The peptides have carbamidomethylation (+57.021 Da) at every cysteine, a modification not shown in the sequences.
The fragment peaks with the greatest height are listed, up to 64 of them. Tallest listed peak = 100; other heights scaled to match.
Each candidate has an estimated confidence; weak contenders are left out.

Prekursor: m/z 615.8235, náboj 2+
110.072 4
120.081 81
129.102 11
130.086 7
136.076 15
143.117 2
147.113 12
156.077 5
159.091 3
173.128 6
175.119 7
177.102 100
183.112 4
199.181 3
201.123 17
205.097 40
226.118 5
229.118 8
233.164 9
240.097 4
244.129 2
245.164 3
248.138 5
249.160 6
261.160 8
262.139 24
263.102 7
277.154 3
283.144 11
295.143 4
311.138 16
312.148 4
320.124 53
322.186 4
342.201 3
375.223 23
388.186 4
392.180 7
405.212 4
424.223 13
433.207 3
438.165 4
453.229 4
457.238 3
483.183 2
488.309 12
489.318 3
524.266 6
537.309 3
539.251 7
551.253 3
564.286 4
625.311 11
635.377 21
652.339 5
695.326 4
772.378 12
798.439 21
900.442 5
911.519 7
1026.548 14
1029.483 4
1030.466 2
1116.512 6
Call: GFDLYFILDK
ID confidence: high
Competing matches: none in contention
Molecular formula: C61H87N11O16
Intensity explained: 80%
Source protein: Anthrax toxin receptor 1 (ANTXR1, Q9H6X2)
Protein positions: 42-51
Taxon: Homo sapiens
Observed mass: 1229.632 Da
Residues the ladder does not order: G1-F2
Assigned peaks:
177.10 → a2
120.08 → immonium F
320.12 → b3
205.10 → b2
262.14 → y2
375.22 → y3
798.44 → y6
635.38 → y5
201.12 → internal DL-CO
311.14 → internal YF
136.08 → immonium Y
1026.55 → y8
424.22 → internal LYF
488.31 → y4
147.11 → y1
129.10 → y1-H2O
283.14 → internal YF-CO
233.16 → internal FI-CO
261.16 → internal FI
229.12 → internal DL
539.25 → internal FDLY
130.09 → y1-NH3
911.52 → y7
392.18 → internal DLY
263.10 → internal FD
249.16 → internal LY-CO
405.21 → a4
342.20 → internal ILD
433.21 → b4
537.31 → internal LYFI
277.15 → internal LY
244.13 → y2-H2O

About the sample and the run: The sample is from Homo sapiens. Fragmentation by HCD.